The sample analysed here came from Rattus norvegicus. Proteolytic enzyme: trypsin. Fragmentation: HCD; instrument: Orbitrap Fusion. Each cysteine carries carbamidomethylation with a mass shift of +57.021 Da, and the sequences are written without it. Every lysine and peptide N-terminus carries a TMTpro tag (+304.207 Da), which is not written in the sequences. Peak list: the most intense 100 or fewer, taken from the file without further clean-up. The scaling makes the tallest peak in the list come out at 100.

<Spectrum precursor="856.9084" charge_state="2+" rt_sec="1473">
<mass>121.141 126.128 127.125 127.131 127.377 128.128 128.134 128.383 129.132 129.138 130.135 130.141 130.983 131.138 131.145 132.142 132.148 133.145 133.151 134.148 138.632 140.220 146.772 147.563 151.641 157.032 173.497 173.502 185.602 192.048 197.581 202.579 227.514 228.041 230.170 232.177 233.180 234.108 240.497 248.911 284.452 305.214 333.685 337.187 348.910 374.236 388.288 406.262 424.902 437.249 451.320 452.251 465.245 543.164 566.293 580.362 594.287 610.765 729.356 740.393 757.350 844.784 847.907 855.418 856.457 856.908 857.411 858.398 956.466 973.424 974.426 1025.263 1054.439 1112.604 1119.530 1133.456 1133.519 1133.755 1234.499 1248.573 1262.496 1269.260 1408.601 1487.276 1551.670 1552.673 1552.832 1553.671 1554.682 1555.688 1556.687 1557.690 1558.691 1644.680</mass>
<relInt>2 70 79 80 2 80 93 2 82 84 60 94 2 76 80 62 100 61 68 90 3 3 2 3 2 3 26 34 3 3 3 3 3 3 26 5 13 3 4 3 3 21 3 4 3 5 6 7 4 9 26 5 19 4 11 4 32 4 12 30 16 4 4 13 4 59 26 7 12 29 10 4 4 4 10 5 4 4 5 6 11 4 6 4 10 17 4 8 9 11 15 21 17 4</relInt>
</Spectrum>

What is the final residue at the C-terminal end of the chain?
Lysine, i.e. K.

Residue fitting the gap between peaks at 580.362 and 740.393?
The match is cysteine (C) with carbamidomethylation: gap 160.031, residue mass 160.031.

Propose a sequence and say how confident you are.
CEYTDCEK
Confidence in the match: 0.99

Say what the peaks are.
132.148: tag reporter, 130.141: tag reporter, 128.134: tag reporter, 134.148: tag reporter, 129.138: tag reporter, 129.132: tag reporter, 128.128: tag reporter, 127.131: tag reporter, 131.145: tag reporter, 127.125: tag reporter, 131.138: tag reporter, 126.128: tag reporter, 133.151: tag reporter, 132.142: tag reporter, 133.145: tag reporter, 130.135: tag reporter, 856.908: precursor 2+, 594.287: b2, 740.393: y3, 973.424: b5, 451.320: y1, 857.411: precursor 2+ isotope, 305.214: tag ion, 465.245: b1, 757.350: b3, 956.466: y5, 729.356: a3, 1262.496: b7, 566.293: a2, 1119.530: y6, 974.426: b5 isotope, 437.249: a1, 1248.573: y7, 1234.499: a7, 1133.456: b6, 847.907: precursor-H2O 2+, 580.362: y2

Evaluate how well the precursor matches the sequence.
The theoretical m/z is 856.9094, which gives an error of -1.2 ppm.

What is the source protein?
Receptor-type tyrosine-protein phosphatase C (Ptprc, P04157), residues 226 to 233.

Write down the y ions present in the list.
y1, y2, y3, y5, y6 and y7.